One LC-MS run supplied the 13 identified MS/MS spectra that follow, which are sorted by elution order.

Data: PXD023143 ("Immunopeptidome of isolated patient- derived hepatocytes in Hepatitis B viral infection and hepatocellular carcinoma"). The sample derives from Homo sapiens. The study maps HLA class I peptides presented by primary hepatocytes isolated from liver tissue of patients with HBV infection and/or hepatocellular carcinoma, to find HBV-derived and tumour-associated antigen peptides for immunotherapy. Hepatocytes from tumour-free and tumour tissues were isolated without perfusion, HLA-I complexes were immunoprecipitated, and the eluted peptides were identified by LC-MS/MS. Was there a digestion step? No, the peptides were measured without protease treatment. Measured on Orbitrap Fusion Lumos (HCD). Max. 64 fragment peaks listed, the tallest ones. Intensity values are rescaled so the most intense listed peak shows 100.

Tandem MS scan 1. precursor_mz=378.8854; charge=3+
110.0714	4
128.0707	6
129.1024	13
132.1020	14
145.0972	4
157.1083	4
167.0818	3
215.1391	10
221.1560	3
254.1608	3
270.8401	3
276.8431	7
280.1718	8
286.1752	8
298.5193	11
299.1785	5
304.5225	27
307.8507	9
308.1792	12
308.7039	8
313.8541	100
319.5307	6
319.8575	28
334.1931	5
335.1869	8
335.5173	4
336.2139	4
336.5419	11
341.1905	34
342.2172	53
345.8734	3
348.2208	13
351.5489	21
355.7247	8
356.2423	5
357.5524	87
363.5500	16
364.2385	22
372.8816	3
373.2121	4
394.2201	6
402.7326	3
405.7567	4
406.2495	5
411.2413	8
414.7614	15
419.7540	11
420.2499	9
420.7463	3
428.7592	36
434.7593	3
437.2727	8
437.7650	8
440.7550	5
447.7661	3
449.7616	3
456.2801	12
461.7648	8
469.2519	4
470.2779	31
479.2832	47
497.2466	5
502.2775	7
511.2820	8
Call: RRKTGKEM[Oxidation]L, 0.90
PTMs: oxidation on M8
Precursor mass error: +0.4 ppm
Source protein: UBX domain-containing protein 4 (UBXN4, Q92575)
Measured neutral mass: 1133.634 Da
Peaks accounted for: 132.1020 y1, 157.1083 b2^2, 215.1391 y2-CH4SO, 221.1560 b3^2, 355.7247 b6-NH3^2, 357.5524 prec-CH4SO^3, 364.2385 b6^2, 372.8816 prec-H2O^3, 373.2121 prec-NH3^3, 419.7540 b7-H2O^2, 420.2499 b7-NH3^2, 428.7592 b7^2, 502.2775 b8^2

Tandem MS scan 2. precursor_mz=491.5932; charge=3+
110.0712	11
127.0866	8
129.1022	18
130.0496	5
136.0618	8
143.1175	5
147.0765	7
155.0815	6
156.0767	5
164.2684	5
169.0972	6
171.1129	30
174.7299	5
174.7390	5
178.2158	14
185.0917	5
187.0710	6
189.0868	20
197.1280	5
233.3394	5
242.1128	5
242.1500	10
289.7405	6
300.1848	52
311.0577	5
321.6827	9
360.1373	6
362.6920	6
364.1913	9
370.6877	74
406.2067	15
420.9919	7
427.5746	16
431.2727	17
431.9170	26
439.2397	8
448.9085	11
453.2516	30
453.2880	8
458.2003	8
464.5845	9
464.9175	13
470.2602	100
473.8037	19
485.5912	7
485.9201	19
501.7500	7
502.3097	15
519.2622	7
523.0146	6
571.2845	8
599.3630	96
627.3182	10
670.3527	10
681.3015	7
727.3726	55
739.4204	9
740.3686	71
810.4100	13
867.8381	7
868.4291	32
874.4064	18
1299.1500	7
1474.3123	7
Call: DGERLVGM[Oxidation]PAKRQ, 0.99
PTMs: oxidation on M8
Precursor mass error: +0.8 ppm
Source protein: Stress-70 protein, mitochondrial (HSPA9, P38646)
Measured neutral mass: 1471.758 Da
Peaks accounted for: 130.0496 y1-NH3, 147.0765 y1, 300.1848 y5^2, 364.1913 b7^2, 431.2727 y3, 453.2516 y12^3, 458.2003 b4, 470.2602 prec-CH4SO^3, 485.5912 prec-H2O^3, 485.9201 prec-NH3^3, 502.3097 y4, 571.2845 b5, 599.3630 y5, 670.3527 b6, 727.3726 b7, 739.4204 y7-CH4SO, 810.4100 b8-CH4SO, 874.4064 b8

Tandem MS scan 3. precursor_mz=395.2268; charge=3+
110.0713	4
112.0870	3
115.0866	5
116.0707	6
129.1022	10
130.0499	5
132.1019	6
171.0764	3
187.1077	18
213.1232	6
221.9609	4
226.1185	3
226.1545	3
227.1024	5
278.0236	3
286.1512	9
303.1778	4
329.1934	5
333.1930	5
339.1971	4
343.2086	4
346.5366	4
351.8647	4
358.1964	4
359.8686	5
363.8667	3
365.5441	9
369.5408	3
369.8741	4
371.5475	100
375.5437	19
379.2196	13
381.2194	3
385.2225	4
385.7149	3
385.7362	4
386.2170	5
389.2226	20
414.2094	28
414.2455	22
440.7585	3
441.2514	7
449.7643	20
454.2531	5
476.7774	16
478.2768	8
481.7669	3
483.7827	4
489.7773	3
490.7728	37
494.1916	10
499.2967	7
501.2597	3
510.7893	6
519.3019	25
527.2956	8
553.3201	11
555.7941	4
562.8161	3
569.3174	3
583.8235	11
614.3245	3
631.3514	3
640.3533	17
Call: [Acetyl]-SRQLSRARPA, 0.99
PTMs: acetylation on the N-terminus
Precursor mass error: +0.4 ppm
Measured neutral mass: 1182.659 Da
Peaks accounted for: 112.0870 immonium R-NH3, 130.0499 b1, 187.1077 y2, 286.1512 b2, 329.1934 y6^2, 343.2086 y3, 385.7149 b6^2, 385.7362 y7^2, 386.2170 a3, 389.2226 prec-H2O^3, 414.2094 b3, 414.2455 y4, 440.7585 y8-H2O^2, 441.2514 y8-NH3^2, 449.7643 y8^2, 490.7728 b8-NH3^2, 499.2967 a4, 519.3019 y9-NH3^2, 527.2956 b4, 553.3201 y5-NH3, 614.3245 b5, 640.3533 y6-NH3

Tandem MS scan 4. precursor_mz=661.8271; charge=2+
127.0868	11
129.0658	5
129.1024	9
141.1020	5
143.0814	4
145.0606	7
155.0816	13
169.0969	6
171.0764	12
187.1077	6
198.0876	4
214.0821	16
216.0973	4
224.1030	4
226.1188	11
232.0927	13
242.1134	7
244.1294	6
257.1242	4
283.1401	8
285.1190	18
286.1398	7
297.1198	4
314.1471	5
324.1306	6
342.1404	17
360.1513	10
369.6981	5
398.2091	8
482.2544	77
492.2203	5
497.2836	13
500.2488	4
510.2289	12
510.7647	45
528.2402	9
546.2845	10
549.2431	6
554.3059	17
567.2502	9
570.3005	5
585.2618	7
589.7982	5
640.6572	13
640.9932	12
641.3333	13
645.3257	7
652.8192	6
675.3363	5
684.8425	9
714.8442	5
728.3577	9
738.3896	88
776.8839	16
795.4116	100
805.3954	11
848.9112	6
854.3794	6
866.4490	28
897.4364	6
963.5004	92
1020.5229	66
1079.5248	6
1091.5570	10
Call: SGASGPAGPRGPPGSA, 0.98
PTMs: none
Precursor mass error: +1.6 ppm
Source protein: Collagen alpha-1(I) chain (COL1A1, P02452)
Measured neutral mass: 1321.640 Da
Peaks accounted for: 127.0868 internal GP-CO, 129.0658 internal GA, 141.1020 internal PA-CO, 145.0606 b2, 155.0816 internal GP, 169.0969 internal PA, 198.0876 b3-H2O, 216.0973 b3, 224.1030 internal SGP-H2O, 226.1188 internal GPA, 242.1134 internal SGP, 283.1401 internal GPAG, 285.1190 b4-H2O, 342.1404 b5-H2O, 360.1513 b5, 369.6981 y8^2, 398.2091 y9^2, 482.2544 y11^2, 500.2488 a7, 510.2289 b7-H2O, 510.7647 y12^2, 528.2402 b7, 567.2502 b8-H2O, 585.2618 b8, 589.7982 y14^2, 641.3333 y7, 652.8192 prec-H2O^2, 738.3896 y8, 795.4116 y9, 866.4490 y10, 963.5004 y11, 1020.5229 y12

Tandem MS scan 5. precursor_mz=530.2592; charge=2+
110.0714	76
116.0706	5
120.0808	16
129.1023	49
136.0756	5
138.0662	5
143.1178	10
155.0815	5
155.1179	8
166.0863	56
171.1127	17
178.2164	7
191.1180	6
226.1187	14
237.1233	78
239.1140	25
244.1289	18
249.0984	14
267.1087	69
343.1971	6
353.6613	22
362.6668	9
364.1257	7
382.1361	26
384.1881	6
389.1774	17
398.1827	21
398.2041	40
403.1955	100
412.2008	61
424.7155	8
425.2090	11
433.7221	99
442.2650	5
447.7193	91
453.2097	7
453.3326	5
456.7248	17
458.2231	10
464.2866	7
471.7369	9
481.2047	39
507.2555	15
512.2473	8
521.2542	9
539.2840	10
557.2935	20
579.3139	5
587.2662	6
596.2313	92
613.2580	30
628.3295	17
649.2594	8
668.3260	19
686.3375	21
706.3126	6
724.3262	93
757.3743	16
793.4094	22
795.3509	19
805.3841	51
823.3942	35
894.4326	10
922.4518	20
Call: HEDVDKVAF, 0.99
PTMs: none
Precursor mass error: +0.5 ppm
Source protein: Aldehyde dehydrogenase, mitochondrial (ALDH2, P05091)
Measured neutral mass: 1058.504 Da
Peaks accounted for: 110.0714 immonium H, 120.0808 immonium F, 143.1178 internal VA-CO, 166.0863 y1, 171.1127 internal VA, 237.1233 y2, 239.1140 a2, 244.1289 internal DK, 249.0984 b2-H2O, 267.1087 b2, 343.1971 internal VDK, 353.6613 b6-H2O^2, 362.6668 b6^2, 364.1257 b3-H2O, 382.1361 b3, 403.1955 b7-H2O^2, 412.2008 b7^2, 442.2650 internal VDKV, 447.7193 b8^2, 453.2097 a4, 458.2231 internal DVDK, 464.2866 y4, 481.2047 b4, 521.2542 prec-H2O^2, 579.3139 y5, 596.2313 b5, 706.3126 b6-H2O, 724.3262 b6, 793.4094 y7, 805.3841 b7-H2O, 823.3942 b7, 894.4326 b8, 922.4518 y8

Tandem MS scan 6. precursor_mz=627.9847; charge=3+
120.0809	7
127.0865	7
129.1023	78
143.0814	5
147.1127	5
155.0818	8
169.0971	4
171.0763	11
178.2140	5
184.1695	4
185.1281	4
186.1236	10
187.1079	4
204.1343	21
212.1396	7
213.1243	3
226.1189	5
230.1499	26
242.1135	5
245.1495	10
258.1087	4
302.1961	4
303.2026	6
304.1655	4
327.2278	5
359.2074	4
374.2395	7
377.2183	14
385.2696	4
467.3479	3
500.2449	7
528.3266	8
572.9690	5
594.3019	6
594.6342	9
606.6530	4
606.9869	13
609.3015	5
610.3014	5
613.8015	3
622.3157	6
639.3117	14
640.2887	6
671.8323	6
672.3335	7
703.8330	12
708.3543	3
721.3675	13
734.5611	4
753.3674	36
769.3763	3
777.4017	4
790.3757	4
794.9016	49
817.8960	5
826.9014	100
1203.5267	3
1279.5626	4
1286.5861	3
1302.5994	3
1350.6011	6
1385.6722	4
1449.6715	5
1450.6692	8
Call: TKFVEGAREVEM[Oxidation]DAVGK, 0.99
PTMs: oxidation on M12
Precursor mass error: +1.1 ppm
Source protein: Carbamoyl-phosphate synthase [ammonia], mitochondrial (CPS1, P31327)
Measured neutral mass: 1880.932 Da
Peaks accounted for: 120.0809 immonium F, 129.1023 y1-H2O, 147.1127 y1, 186.1236 y2-H2O, 187.1079 y2-NH3, 204.1343 y2, 212.1396 b2-H2O, 213.1243 b2-NH3, 230.1499 b2, 258.1087 internal EGA, 303.2026 y3, 359.2074 b3-H2O, 374.2395 y4, 377.2183 b3, 594.3019 y16^3, 594.6342 y16^3 M+1, 606.6530 prec-CH4SO^3, 639.3117 y12^2, 671.8323 y13-CH4SO^2, 672.3335 y13-CH4SO^2 M+1, 703.8330 y13^2, 721.3675 y14-CH4SO^2, 753.3674 y14^2, 790.3757 b14^2, 794.9016 y15-CH4SO^2, 817.8960 y15-H2O^2, 826.9014 y15^2

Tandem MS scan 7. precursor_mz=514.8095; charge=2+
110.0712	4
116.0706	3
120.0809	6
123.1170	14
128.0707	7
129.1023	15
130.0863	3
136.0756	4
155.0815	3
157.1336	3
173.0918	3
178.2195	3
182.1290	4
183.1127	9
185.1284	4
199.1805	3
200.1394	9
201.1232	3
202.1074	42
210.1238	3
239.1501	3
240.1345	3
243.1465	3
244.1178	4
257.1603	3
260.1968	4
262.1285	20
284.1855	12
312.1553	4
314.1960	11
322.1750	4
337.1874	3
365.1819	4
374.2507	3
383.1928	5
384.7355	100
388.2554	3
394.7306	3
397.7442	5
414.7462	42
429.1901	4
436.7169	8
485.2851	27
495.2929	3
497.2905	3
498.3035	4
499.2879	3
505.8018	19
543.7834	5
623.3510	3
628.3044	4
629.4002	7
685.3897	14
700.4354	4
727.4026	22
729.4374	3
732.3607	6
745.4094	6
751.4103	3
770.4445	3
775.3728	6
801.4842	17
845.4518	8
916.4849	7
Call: QVTALQQKI, 0.99
PTMs: none
Precursor mass error: +1.8 ppm
Source protein: Nesprin-2 (SYNE2, Q8WXH0)
Measured neutral mass: 1027.604 Da
Peaks accounted for: 200.1394 a2, 210.1238 b2-H2O, 260.1968 y2, 312.1553 b3-NH3, 383.1928 b4-NH3, 388.2554 y3, 495.2929 b5-H2O, 498.3035 y4-H2O, 499.2879 y4-NH3, 505.8018 prec-H2O^2, 623.3510 b6-H2O, 629.4002 y5, 700.4354 y6, 751.4103 b7-H2O, 801.4842 y7

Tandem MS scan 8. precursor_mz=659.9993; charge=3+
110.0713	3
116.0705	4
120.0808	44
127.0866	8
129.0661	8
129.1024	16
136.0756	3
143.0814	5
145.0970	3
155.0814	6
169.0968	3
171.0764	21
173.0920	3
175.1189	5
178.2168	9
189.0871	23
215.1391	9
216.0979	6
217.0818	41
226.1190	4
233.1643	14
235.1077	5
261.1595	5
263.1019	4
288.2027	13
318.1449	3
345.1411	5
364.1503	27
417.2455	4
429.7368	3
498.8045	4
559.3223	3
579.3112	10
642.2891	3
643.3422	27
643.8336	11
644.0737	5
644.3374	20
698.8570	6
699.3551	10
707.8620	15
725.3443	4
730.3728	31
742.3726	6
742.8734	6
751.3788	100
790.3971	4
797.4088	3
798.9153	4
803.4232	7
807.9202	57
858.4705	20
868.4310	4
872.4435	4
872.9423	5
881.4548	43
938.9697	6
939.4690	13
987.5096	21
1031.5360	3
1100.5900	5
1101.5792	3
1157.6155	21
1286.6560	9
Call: TDFLSQEGLEKSPEEIR, 0.99
PTMs: none
Precursor mass error: +3.5 ppm
Source protein: 3-mercaptopyruvate sulfurtransferase (MPST, P25325)
Measured neutral mass: 1976.976 Da
Peaks accounted for: 120.0808 immonium F, 175.1189 y1, 189.0871 a2, 216.0979 internal SQ, 217.0818 b2, 233.1643 internal FL-CO, 235.1077 internal DF-CO, 261.1595 internal FL, 263.1019 internal DF, 288.2027 y2, 345.1411 internal SQE, 364.1503 b3, 417.2455 y3, 429.7368 y7^2, 579.3112 y10^2, 643.3422 y5, 643.8336 y11^2, 698.8570 y12-H2O^2, 699.3551 y12-NH3^2, 707.8620 y12^2, 730.3728 y6, 742.3726 y13-H2O^2, 742.8734 y13-H2O^2 M+1, 751.3788 y13^2, 798.9153 y14-H2O^2, 807.9202 y14^2, 858.4705 y7, 872.4435 y15-H2O^2, 872.9423 y15-NH3^2, 881.4548 y15^2, 938.9697 y16^2, 939.4690 y16^2 M+1, 987.5096 y8, 1100.5900 y9, 1157.6155 y10, 1286.6560 y11

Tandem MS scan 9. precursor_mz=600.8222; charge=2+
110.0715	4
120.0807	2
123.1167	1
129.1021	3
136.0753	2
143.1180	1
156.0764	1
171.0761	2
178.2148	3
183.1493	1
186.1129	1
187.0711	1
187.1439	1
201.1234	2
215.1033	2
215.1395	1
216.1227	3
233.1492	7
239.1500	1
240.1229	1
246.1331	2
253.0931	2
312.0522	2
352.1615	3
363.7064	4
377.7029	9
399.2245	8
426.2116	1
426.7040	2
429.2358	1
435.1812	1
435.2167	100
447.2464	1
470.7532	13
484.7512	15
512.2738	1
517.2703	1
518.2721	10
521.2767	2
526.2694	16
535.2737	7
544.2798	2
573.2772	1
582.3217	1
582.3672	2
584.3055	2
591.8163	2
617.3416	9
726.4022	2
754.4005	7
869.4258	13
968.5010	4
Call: VRFDVHDVTL, 0.99
PTMs: none
Precursor mass error: -0.0 ppm
Source protein: Elongation factor 2 (EEF2, P13639)
Measured neutral mass: 1199.630 Da
Peaks accounted for: 110.0715 immonium H, 120.0807 immonium F, 201.1234 internal VT, 215.1033 internal DV, 215.1395 y2-H2O, 233.1492 y2, 239.1500 b2-NH3, 253.0931 internal HD, 352.1615 internal DVH, 377.7029 b6^2, 426.2116 b7-H2O^2, 426.7040 b7-NH3^2, 429.2358 y4-H2O, 435.2167 b7^2, 447.2464 y4, 484.7512 b8^2, 518.2721 b4, 526.2694 b9-H2O^2, 535.2737 b9^2, 584.3055 y5, 591.8163 prec-H2O^2, 617.3416 b5, 726.4022 a6, 754.4005 b6, 869.4258 b7, 968.5010 b8

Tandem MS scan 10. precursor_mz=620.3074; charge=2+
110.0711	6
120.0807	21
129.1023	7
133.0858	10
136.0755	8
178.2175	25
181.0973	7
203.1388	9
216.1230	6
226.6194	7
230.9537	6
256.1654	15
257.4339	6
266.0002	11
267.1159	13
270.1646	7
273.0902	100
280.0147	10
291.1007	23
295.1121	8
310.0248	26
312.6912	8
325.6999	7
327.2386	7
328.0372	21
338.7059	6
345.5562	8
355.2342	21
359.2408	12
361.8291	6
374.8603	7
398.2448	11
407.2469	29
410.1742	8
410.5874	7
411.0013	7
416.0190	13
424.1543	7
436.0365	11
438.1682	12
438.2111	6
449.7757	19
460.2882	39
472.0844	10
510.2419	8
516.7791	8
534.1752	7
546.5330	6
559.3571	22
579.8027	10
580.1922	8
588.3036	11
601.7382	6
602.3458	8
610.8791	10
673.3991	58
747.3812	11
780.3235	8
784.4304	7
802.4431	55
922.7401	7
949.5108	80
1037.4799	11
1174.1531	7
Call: [Acetyl]-TM[Oxidation]FENVTRAL, 0.99
PTMs: acetylation on the N-terminus and oxidation on M2
Precursor mass error: +3.0 ppm
Source protein: Gasdermin-A (GSDMA, Q96QA5)
Measured neutral mass: 1238.600 Da
Peaks accounted for: 120.0807 immonium F, 203.1388 y2, 267.1159 internal M[Oxidation]F-CO, 273.0902 b2-H2O, 291.1007 b2, 295.1121 internal M[Oxidation]F, 359.2408 y3, 410.1742 a3, 424.1543 internal M[Oxidation]FE, 438.1682 b3, 460.2882 y4, 559.3571 y5, 588.3036 prec-CH4SO^2, 673.3991 y6, 780.3235 b6, 784.4304 y7-H2O, 802.4431 y7, 949.5108 y8, 1037.4799 b8

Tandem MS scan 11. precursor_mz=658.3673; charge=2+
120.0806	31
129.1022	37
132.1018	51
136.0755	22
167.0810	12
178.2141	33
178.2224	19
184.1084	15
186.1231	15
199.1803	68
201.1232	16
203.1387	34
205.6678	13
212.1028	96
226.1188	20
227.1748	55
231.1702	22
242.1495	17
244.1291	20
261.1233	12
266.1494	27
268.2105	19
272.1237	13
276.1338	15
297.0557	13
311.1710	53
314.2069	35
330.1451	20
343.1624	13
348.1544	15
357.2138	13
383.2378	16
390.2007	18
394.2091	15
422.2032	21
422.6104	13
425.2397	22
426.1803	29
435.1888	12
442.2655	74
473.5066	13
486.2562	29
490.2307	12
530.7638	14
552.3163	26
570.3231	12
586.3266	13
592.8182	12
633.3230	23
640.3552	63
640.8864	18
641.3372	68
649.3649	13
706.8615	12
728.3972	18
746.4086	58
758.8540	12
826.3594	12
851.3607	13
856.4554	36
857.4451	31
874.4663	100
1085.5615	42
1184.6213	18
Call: DKLEFIQPNVI, 0.99
PTMs: none
Precursor mass error: +1.3 ppm
Source protein: 2-oxoisovalerate dehydrogenase subunit alpha, mitochondrial (BCKDHA, P12694)
Measured neutral mass: 1314.720 Da
Peaks accounted for: 120.0806 immonium F, 132.1018 y1, 226.1188 b2-H2O, 231.1702 y2, 244.1291 b2, 311.1710 internal PNV, 357.2138 b3, 390.2007 internal LEF, 425.2397 y4-NH3, 442.2655 y4, 486.2562 b4, 570.3231 y5, 592.8182 b10^2, 633.3230 b5, 649.3649 prec-H2O^2, 728.3972 b6-H2O, 746.4086 b6, 856.4554 b7-H2O, 857.4451 b7-NH3, 874.4663 b7, 1085.5615 b9, 1184.6213 b10

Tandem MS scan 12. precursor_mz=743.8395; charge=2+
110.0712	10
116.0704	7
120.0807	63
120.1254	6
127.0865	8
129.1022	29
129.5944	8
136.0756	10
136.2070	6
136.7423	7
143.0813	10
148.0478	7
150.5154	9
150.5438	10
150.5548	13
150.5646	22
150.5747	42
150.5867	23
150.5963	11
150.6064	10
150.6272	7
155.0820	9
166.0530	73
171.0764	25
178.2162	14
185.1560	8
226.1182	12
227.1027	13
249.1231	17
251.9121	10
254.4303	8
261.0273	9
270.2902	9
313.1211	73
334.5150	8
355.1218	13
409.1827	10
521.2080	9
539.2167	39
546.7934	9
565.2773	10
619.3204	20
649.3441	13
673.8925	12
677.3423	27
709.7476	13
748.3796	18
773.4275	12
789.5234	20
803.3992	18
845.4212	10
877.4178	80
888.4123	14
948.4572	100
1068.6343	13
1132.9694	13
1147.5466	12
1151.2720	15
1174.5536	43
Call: [Gln->pyro-Glu]-QFAPIHAEAPEFM[Oxidation], 0.99
PTMs: cyclisation to pyroglutamate on the N-terminus and oxidation on M13
Precursor mass error: +3.1 ppm
Source protein: ATP synthase F(1) complex subunit beta, mitochondrial (ATP5F1B, P06576)
Measured neutral mass: 1485.664 Da
Peaks accounted for: 110.0712 immonium H, 120.0807 immonium F, 166.0530 y1, 227.1027 internal PE, 249.1231 y2-CH4SO, 313.1211 y2, 409.1827 b4-H2O, 521.2080 y4-H2O, 539.2167 y4, 619.3204 internal PIHAEA, 649.3441 a6, 677.3423 b6, 748.3796 b7, 877.4178 b8, 948.4572 b9, 1174.5536 b11

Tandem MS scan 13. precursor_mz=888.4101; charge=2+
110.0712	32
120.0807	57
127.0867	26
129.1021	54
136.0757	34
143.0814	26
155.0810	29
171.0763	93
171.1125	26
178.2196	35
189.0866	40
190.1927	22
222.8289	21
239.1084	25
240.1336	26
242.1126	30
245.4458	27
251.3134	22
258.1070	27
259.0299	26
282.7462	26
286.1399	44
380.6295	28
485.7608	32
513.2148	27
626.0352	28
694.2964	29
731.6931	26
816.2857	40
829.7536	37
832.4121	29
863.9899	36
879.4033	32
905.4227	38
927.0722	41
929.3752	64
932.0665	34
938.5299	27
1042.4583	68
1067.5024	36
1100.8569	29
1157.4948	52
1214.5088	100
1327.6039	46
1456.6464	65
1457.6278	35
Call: HDYDGNNLLDGLELST, 0.90
PTMs: none
Precursor mass error: +2.6 ppm
Source protein: Multiple coagulation factor deficiency protein 2 (MCFD2, Q8NI22)
Measured neutral mass: 1774.806 Da
Peaks accounted for: 110.0712 immonium H, 136.0757 immonium Y, 189.0866 y2-H2O, 286.1399 internal LDG, 513.2148 b9-NH3^2, 816.2857 b7, 879.4033 prec-H2O^2, 929.3752 b8, 1042.4583 b9, 1157.4948 b10, 1214.5088 b11, 1327.6039 b12, 1456.6464 b13